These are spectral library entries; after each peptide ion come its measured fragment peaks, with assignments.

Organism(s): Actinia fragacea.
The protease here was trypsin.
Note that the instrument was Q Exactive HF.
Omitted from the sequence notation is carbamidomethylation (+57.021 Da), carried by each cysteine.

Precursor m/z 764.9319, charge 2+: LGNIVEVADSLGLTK
```
* 120.080 -> 5.08
* 147.112 -> 4.44 (y1)
* 171.112 -> 8.25 (b2)
* 172.071 -> 5.51 (internal GN)
* 185.164 -> 5.11 (internal IV-CO)
* 200.139 -> 10.56 (internal NI-CO)
* 213.159 -> 6.81 (internal IV)
* 228.133 -> 7.50 (internal NI)
* 248.160 -> 11.80 (y2)
* 257.160 -> 5.45 (a3)
* 285.155 -> 98.00 (b3)
* 286.138 -> 5.05 (internal VAD)
* 327.202 -> 4.78 (internal NIV)
* 339.201 -> 16.78
* 353.217 -> 9.16
* 361.243 -> 5.51 (y3)
* 367.196 -> 11.53
* 370.243 -> 41.19 (a4)
* 384.223 -> 11.65 (internal GNIV)
* 398.238 -> 29.25 (b4)
* 418.264 -> 23.94 (y4)
* 452.285 -> 23.62
* 469.312 -> 9.36 (a5)
* 480.280 -> 9.63 (b5-NH3)
* 496.238 -> 3.97
* 497.305 -> 7.30 (b5)
* 531.348 -> 6.11 (y5)
* 581.326 -> 4.50
* 609.323 -> 4.22 (b6-NH3)
* 618.379 -> 23.05 (y6)
* 626.352 -> 4.03 (b6)
* 733.406 -> 17.09 (y7)
* 804.442 -> 45.00 (y8)
* 879.435 -> 5.00
* 880.439 -> 5.93
* 903.511 -> 42.48 (y9)
* 1014.544 -> 16.82 (y10-H2O)
* 1032.553 -> 100.00 (y10)
* 1131.621 -> 64.36 (y11)
* 1244.704 -> 9.42 (y12)
```
Probability: 99%

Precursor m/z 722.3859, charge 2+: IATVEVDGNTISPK
```
* 110.071 -> 10.15
* 129.102 -> 20.13 (y1-H2O)
* 147.112 -> 10.69 (y1)
* 157.133 -> 27.66 (a2)
* 159.091 -> 18.76
* 173.091 -> 8.11 (internal AT)
* 173.128 -> 43.90 (internal TV-CO)
* 183.112 -> 8.18 (internal TV-H2O)
* 185.128 -> 49.83 (b2)
* 201.123 -> 31.30 (internal TV)
* 229.118 -> 11.35 (internal VE)
* 242.149 -> 6.73
* 244.165 -> 24.91 (y2)
* 253.092 -> 7.09
* 254.149 -> 9.12
* 268.165 -> 41.46 (b3-H2O)
* 286.175 -> 34.84 (b3)
* 330.164 -> 14.54 (internal TVE)
* 331.197 -> 40.72 (y3)
* 339.238 -> 14.21
* 367.233 -> 13.83 (b4-H2O)
* 401.202 -> 12.82 (internal ATVE)
* 496.275 -> 7.97 (b5-H2O)
* 513.240 -> 8.80
* 545.328 -> 7.45 (y5)
* 609.258 -> 8.98
* 699.303 -> 7.55
* 716.390 -> 33.91 (y7)
* 813.342 -> 13.71
* 831.417 -> 60.99 (y8)
* 912.407 -> 12.04
* 930.486 -> 69.09 (y9)
* 935.433 -> 6.37
* 953.444 -> 7.90
* 1041.516 -> 15.12 (y10-H2O)
* 1059.528 -> 100.00 (y10)
* 1135.548 -> 9.36
* 1158.596 -> 29.52 (y11)
* 1259.645 -> 24.37 (y12)
* 1330.680 -> 7.54 (y13)
```
Probability: 99%

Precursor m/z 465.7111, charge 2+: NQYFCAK
```
* 102.055 -> 10.99
* 110.071 -> 41.99
* 115.050 -> 12.44
* 120.081 -> 29.44 (immonium F)
* 129.102 -> 48.73 (y1-H2O)
* 130.086 -> 27.20 (y1-NH3)
* 132.076 -> 58.20
* 133.043 -> 27.25 (immonium C(cam))
* 136.075 -> 65.23 (immonium Y)
* 143.118 -> 26.29
* 147.112 -> 42.04 (y1)
* 175.118 -> 33.94
* 185.091 -> 15.78
* 185.164 -> 17.57
* 209.055 -> 16.78
* 213.086 -> 11.11
* 218.149 -> 30.96 (y2)
* 226.081 -> 26.76 (b2-NH3)
* 243.108 -> 23.16 (b2)
* 246.155 -> 11.02
* 285.086 -> 32.62
* 311.138 -> 9.36 (internal YF)
* 313.081 -> 10.44
* 327.097 -> 20.24
* 344.124 -> 16.80
* 355.196 -> 21.33
* 371.239 -> 41.11
* 372.117 -> 12.37
* 378.179 -> 60.94 (y3)
* 399.682 -> 12.38
* 448.190 -> 13.68
* 448.684 -> 11.23
* 471.168 -> 12.72 (internal YFC)
* 525.247 -> 100.00 (y4)
* 531.269 -> 67.68
* 663.398 -> 12.21
* 688.310 -> 46.90 (y5)
* 701.374 -> 39.16
* 719.328 -> 16.83
* 799.341 -> 9.84 (y6-NH3)
```
Probability: 99%